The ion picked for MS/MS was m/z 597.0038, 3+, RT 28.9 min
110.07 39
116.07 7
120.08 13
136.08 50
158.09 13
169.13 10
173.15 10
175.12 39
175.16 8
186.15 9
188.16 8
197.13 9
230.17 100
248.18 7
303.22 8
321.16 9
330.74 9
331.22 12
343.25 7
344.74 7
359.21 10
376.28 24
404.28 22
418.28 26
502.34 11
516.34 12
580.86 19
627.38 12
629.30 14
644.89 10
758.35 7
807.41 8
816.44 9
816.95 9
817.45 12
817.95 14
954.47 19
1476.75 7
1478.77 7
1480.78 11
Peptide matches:
  [TMT6plex]-TK[TMT6plex]FPVEQYYR	99%
Calculated monoisotopic mass: 1787.9976 Da | Mass error: -4.5 ppm | Backbone bonds with an ion: 7 of 9 | Protein: Translin (tsn, Q4V9N1) | Protein's organism: Danio rerio
Fragment annotation:
110.07 39 none
116.07 7 none
120.08 13 imm F
136.08 50 imm Y
158.09 13 y(1)-17
169.13 10 int. PV-28
173.15 10 none
175.12 39 y(1)
175.16 8 none
186.15 9 none
188.16 8 none
197.13 9 int. PV
230.17 100 tag ion
248.18 7 none
303.22 8 a(1)
321.16 9 y(2)-17
330.74 9 none
331.22 12 b(1)
343.25 7 none
344.74 7 b(2)^2
359.21 10 none
376.28 24 none
404.28 22 none
418.28 26 b(3)^2
502.34 11 none
516.34 12 b(5)^2
580.86 19 b(6)^2
627.38 12 none
629.30 14 y(4)
644.89 10 b(7)^2
758.35 7 y(5)
807.41 8 none
816.44 9 none
816.95 9 none
817.45 12 none
817.95 14 none
954.47 19 y(7)
1476.75 7 none
1478.77 7 none
1480.78 11 none

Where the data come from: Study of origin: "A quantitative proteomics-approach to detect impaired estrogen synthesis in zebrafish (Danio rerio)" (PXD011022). Taxonomy: Danio rerio. The digest was prepared with trypsin. Acquisition instrument: Q Exactive.